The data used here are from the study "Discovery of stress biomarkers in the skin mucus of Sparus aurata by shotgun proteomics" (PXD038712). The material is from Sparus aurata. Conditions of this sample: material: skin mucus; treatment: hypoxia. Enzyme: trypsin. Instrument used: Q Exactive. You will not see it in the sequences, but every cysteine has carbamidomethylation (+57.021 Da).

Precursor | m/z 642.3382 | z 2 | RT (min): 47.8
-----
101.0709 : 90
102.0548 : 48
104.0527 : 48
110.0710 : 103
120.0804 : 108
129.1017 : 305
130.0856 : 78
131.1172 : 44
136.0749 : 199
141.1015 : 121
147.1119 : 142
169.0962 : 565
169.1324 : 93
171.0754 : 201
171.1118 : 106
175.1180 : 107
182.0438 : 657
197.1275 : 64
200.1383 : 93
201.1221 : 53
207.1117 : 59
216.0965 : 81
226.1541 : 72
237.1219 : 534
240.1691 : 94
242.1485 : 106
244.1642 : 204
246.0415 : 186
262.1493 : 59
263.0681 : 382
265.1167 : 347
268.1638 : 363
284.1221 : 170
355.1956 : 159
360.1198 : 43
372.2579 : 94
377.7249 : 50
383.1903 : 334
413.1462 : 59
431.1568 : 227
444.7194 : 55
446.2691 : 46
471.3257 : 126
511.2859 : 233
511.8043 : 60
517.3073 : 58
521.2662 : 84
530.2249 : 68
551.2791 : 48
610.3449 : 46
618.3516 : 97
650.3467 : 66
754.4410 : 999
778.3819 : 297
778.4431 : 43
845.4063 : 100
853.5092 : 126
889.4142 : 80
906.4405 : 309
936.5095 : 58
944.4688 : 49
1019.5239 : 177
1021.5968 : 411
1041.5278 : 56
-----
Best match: DM(+15.99)PAVPADVKPK
Estimated probability: 99%
Mods: oxidation on M2
Chemical formula: C56H94N14O18S
Explained intensity: 43%
Bond coverage: 8 of 11
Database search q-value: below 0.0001
Protein: Calpastatin (cast, A0A671UB59)
Protein positions: 276-287
Interpreted peaks: 104.0527 -> imm M, 129.1017 -> y1-H2O+, 130.0856 -> y1-NH3+, 147.1119 -> y1+, 226.1541 -> y2-H2O+, 244.1642 -> y2+, 263.0681 -> b2+, 268.1638 -> int. PAV, 284.1221 -> int. PAD, 360.1198 -> b3+, 372.2579 -> y3+, 377.7249 -> y7++, 383.1903 -> int. VPAD, 413.1462 -> b4-H2O+, 431.1568 -> b4+, 471.3257 -> y4+, 511.2859 -> int. PADVK, 530.2249 -> b5+, 551.2791 -> int. PAVPAD, 754.4410 -> y7+, 853.5092 -> y8+, 1021.5968 -> y10+